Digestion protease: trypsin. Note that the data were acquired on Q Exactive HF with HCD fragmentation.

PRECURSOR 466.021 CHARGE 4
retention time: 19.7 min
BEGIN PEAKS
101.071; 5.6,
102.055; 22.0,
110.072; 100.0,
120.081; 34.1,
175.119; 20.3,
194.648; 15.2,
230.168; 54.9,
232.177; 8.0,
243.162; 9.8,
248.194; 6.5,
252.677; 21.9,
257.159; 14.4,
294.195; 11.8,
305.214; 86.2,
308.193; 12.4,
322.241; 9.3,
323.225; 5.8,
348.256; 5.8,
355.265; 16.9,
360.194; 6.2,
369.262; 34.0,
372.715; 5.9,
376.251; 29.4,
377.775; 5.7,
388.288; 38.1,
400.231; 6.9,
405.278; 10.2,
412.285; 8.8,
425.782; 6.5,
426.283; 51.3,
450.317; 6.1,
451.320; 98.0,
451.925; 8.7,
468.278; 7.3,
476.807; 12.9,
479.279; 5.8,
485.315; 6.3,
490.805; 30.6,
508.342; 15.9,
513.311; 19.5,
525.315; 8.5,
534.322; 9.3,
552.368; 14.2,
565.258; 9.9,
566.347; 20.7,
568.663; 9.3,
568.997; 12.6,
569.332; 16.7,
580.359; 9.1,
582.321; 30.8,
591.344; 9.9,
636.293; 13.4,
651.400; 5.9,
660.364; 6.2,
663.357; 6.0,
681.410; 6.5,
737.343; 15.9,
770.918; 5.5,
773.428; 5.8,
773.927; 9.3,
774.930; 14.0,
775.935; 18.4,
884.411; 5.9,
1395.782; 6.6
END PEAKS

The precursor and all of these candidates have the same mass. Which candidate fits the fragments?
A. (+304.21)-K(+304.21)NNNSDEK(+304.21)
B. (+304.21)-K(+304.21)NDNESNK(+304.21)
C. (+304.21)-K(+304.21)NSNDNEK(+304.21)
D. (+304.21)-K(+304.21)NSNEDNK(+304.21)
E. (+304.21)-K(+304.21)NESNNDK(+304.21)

Best fit: E
Ion matches (b and y): 4 for A, 3 for B, 4 for C, 4 for D and 7 for E.

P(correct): 99%
Explained peaks:
451.320  y1
566.347  y2
369.262  b1^2
426.283  b2^2
490.805  b3^2
534.322  b4^2
591.344  b5^2
663.357  y3-NH3
525.315  b4-H2O^2
102.055  imm E
305.214  whole tag
Probable co-eluting peptide: (+304.21)-AHFTASSSER [z=3] - y1 175.119, b2 513.311, y5 565.258, y6 636.293, y7 737.343, y8 884.411